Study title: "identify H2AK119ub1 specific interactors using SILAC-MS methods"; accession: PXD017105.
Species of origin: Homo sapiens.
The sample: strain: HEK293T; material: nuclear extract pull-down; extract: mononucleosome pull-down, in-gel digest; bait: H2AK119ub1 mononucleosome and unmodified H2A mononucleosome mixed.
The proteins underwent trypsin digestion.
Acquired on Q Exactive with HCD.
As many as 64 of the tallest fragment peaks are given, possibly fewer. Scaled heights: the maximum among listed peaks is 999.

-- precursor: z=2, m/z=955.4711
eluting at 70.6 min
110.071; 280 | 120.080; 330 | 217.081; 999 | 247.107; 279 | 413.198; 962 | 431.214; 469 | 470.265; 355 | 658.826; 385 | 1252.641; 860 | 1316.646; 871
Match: TDITYPAGFM[+15.9949]DVISIDK[+8.0142] - 0.85
Modified residues: oxidation on M10 and a heavy SILAC label on K17
Chemical formula: C79[13C]6H132N16[15N]2O29S
Precursor mass error: +0.3 ppm
Explained intensity: 75%
Bond coverage: 4 of 16
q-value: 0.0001
Taxon: Homo sapiens
Order not fixed by the main ion series: T1-D2, I3-T4, P6-I13, S14-K17
Fragment ions: imm F 120.080; b2 217.081; b4-H2O 413.198; b4 431.214; y4 470.265; y12(2+) 658.826; y12 1316.646